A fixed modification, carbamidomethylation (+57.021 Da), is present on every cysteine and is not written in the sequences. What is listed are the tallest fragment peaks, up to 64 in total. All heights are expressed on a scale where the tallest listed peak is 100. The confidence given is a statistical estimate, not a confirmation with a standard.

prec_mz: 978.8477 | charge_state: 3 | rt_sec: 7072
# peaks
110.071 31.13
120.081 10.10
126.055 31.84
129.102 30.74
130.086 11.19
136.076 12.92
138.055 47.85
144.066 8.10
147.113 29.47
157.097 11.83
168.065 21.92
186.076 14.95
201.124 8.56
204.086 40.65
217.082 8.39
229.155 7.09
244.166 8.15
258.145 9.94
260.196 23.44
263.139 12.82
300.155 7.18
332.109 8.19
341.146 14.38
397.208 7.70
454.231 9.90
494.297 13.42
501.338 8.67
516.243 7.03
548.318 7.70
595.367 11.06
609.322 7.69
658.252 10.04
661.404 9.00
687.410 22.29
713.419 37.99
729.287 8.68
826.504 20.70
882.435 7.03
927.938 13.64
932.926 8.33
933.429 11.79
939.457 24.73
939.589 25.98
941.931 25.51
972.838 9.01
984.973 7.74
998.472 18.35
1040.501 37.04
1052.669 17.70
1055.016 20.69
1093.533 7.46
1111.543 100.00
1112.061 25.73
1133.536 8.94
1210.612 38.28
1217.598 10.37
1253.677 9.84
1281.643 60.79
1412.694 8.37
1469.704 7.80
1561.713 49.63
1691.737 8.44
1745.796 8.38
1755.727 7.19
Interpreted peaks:
- y1 +K, 147.113
- y2 +I, 260.196
- y4 +QI, 501.338
- y6 +PD, 713.419
- y7 +L, 826.504
- y8 +L, 939.589
- y9 +L, 1052.669
- y10^2 +H, 595.367
- y12^2 +PS, 687.410
- y22^2, 1253.677
- b3 +ADL, 300.155
- b14, 1561.713
- b16 +PS, 1745.796
- b17^2 +H, 941.931
- b18^2 +L, 998.472
- b19^2 +L, 1055.016
- b22^2 +LPD, 1217.598
- y1-H2O, 129.102
- y1-NH3, 130.086
- b17-H2O^2, 932.926
- p-H2O^3, 972.838
- int(LS), 201.124
- int(ES), 217.082
- int(PDQ), 341.146
- int(LPDQ), 454.231
- int(PSHLL), 548.318
- int(PSHLLL), 661.404
- imm(H), 110.071
- imm(F), 120.081
- b17-H2O^2 M+1, 933.429
Top candidate: ADLESESFRPNLSDPSHLLLPDQIIK 90%
Elemental formula: C130H208N34O43; Monoisotopic mass: 2933.5135 Da; Mass error: +2.7 ppm; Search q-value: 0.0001; Source protein: Oxidation resistance protein 1 (OXR1, A5PKL1); Location: 695-720; Protein's organism: Bos taurus; Order not fixed by the main ion series: A1-L3, S5-D14, P15-S16, P21-D22, Q23-I24

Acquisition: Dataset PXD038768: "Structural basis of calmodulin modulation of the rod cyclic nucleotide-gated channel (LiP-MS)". Species: Bos taurus. Conditions of this sample: material: rod outer segment membranes. Proteolysis was carried out with trypsin. The measurements used Orbitrap Exploris 480 as the mass spectrometer and HCD for fragmentation.